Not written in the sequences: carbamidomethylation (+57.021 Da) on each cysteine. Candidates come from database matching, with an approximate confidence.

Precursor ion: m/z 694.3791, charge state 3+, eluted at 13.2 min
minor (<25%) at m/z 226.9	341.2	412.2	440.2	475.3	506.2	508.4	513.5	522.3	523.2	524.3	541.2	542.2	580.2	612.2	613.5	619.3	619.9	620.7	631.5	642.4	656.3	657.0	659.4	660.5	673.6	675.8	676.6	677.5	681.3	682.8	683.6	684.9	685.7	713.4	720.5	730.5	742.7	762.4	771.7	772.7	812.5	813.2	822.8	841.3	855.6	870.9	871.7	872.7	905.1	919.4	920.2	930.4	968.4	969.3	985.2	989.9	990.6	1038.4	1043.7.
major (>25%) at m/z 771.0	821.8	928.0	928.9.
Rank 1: IINVTGDPIDERGPIKTDK
Estimated confidence: very high, 99%
Formula: C90H153N25O31 | Precursor mass error: -0.5 ppm | Intensity explained: 45% | Bonds covered: 7 of 18 | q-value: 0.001 | Observed mass: 2080.115 Da | Order taken from the database: P8-D10, E11-K19
Fragment ions: b3 at 341.2, b4 at 440.2, y9(2+) at 522.3, b5 at 541.2, y12(2+) at 684.9, b7 at 713.4, y13(2+) at 742.7, y14(2+) at 771.0, y15(2+) at 821.8, y16(2+) at 870.9, y17-NH3(2+) or y17-H2O(2+) at 919.4, y17(2+) at 928.0, b10 at 1038.4

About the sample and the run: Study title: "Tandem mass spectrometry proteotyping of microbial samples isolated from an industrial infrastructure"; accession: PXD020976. Cell pellets lysed in LDS buffer with bead-beating, short SDS-PAGE migration, in-gel trypsin digestion, nanoLC C18 gradient, LTQ-Orbitrap XL MS/MS. Peptides were produced with trypsin as the protease. Fragment m/z values are accurate only to about 0.5.